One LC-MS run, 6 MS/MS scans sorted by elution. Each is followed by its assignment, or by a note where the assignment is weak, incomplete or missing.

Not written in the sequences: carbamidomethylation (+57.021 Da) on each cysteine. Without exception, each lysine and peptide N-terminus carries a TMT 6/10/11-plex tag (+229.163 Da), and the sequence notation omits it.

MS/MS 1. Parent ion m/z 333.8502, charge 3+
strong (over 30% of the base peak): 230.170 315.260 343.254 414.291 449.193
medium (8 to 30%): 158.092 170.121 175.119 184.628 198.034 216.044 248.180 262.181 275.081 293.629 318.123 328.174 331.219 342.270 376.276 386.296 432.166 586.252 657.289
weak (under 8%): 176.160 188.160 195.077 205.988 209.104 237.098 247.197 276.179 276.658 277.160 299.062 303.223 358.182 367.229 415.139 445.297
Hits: {"LAGGHCR": "less likely, 25%"}
Peak assignments: 158.092: y1-17, 175.119: y1, 230.170: tag ion, 293.629: y5^2, 315.260: a1, 318.123: y2-17, 328.174: precursor-17^3, 343.254: b1, 386.296: a2, 414.291: b2, 586.252: y5, 657.289: y6

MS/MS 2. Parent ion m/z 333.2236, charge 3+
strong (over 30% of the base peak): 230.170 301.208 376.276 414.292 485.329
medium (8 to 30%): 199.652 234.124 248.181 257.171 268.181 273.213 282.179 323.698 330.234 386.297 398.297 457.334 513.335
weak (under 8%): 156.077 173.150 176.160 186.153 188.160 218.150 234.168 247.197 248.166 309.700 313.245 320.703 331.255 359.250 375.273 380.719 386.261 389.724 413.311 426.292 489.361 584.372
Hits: no reliable match

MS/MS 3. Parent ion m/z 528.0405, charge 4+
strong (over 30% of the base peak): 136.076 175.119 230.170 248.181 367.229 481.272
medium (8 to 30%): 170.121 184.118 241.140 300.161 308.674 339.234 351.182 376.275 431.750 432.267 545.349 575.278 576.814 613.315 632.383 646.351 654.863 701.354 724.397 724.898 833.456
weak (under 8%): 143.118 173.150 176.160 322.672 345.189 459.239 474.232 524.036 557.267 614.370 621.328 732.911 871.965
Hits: unassigned

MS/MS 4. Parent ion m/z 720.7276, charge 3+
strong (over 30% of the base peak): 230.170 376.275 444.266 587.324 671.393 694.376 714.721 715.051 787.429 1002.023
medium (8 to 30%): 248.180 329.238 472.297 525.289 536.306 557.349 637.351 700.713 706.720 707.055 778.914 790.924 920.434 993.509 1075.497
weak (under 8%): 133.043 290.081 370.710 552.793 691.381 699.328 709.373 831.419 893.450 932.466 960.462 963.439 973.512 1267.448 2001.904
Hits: {"IEDIRAEQEREGEK": "more likely than not, 75%"}
Peak assignments: 230.170: tag ion, 376.275: y1, 472.297: b2, 525.289: y11^3, 552.793: y7^2, 587.324: b3, 691.381: y4, 714.721: precursor-18^3, 715.051: precursor-17^3, 778.914: y11-17^2, 787.429: y11^2

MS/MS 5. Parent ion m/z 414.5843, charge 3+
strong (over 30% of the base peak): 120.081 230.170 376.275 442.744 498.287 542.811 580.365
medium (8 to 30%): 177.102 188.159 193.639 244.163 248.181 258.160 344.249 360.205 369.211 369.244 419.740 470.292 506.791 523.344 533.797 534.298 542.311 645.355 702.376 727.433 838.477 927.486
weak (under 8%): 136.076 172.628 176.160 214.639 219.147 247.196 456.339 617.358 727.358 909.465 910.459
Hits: unknown

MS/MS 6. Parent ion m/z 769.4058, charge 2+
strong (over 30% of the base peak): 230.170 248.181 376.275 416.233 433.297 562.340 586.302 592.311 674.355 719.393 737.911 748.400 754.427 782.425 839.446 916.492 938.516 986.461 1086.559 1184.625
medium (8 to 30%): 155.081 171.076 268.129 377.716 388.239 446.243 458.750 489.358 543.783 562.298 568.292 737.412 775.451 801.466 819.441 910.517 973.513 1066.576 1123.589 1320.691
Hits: no confident match

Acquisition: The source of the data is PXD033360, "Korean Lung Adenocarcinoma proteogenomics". The sample derives from Homo sapiens. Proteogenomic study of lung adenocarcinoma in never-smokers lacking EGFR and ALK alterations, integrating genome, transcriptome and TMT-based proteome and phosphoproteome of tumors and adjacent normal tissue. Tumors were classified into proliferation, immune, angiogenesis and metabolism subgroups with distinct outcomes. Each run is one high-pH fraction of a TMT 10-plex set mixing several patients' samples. Conditions of this sample: material: lung tissue; clinical group: never-smoker lung adenocarcinoma without EGFR or ALK alteration; extract: tryptic peptides, high-pH reversed-phase fraction, global proteome; fraction: 17. Enzyme used for proteolysis: trypsin. Data were collected with HCD fragmentation on Q Exactive.